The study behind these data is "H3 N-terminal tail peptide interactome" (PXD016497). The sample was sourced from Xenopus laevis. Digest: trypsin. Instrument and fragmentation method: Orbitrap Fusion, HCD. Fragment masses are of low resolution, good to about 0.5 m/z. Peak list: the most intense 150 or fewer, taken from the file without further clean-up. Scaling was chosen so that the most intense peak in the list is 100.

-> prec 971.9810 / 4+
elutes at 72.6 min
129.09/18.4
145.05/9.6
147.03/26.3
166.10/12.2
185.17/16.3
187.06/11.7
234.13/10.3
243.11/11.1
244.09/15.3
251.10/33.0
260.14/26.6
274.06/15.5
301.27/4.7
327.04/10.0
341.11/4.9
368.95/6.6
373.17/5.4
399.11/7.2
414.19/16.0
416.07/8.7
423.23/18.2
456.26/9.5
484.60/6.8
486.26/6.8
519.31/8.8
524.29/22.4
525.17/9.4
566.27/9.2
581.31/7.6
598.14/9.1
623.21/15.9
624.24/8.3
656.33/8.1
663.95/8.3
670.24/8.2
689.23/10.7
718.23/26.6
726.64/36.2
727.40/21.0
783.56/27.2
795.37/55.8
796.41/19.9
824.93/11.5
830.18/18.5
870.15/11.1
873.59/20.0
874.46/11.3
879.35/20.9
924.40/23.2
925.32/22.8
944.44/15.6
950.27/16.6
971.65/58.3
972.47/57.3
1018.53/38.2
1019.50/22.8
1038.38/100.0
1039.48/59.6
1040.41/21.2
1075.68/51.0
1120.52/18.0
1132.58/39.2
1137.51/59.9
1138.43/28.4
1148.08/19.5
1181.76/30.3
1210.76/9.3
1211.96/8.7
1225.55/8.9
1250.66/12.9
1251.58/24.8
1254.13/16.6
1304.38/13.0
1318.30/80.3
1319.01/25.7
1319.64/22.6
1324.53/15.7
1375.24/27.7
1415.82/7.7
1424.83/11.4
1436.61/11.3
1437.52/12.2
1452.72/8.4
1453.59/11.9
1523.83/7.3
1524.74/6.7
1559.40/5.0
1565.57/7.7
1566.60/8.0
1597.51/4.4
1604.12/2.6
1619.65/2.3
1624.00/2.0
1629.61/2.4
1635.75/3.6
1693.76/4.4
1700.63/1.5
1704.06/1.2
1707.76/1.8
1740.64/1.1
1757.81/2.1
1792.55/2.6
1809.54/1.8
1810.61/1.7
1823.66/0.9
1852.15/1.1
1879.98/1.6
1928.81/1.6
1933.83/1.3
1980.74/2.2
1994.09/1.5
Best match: IHYNKDGSYDMQIQDKVLNVSGELVNEGDVTYIK
Posterior probability: 0.99
Other contenders: none
Modifications: none; Chemical formula: C170H266N44O58S; Theoretical neutral mass: 3883.8938 Da; Matched intensity: 50%; Bond coverage: 20 of 33; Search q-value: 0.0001; Measured neutral mass: 3883.895 Da; Order not fixed by the main ion series: I1-H2, N4-K5, D6-M11, D15-V17, L18-V20, G22-E23, G28-D29
Peaks accounted for: 1038.38 -> y9; 1318.30 -> b23++; 1137.51 -> y10; 1039.48 -> y9 isotope; 795.37 -> y7; 1018.53 -> b17++; 726.64 -> b12++; 251.10 -> b2; 1181.76 -> b20++; 1138.43 -> y10 isotope; 783.56 -> b13++; 260.14 -> y2; 147.03 -> y1; 924.40 -> y8; 524.29 -> y4; 879.35 -> b23+++; 796.41 -> y7 isotope; 129.09 -> y1-H2O; 423.23 -> y3; 1120.52 -> y10-NH3; 414.19 -> b3; 623.21 -> y5; 1324.53 -> b11; 1250.66 -> y11; 1437.52 -> y13 isotope; 1436.61 -> y13; 243.11 -> y2-NH3; 525.17 -> y4 isotope; 1225.55 -> b21++; 624.24 -> y5 isotope; 656.33 -> b5; 1566.60 -> b13 isotope; 1565.57 -> b13; 1523.83 -> y14; 1524.74 -> y14 isotope; 1693.76 -> b14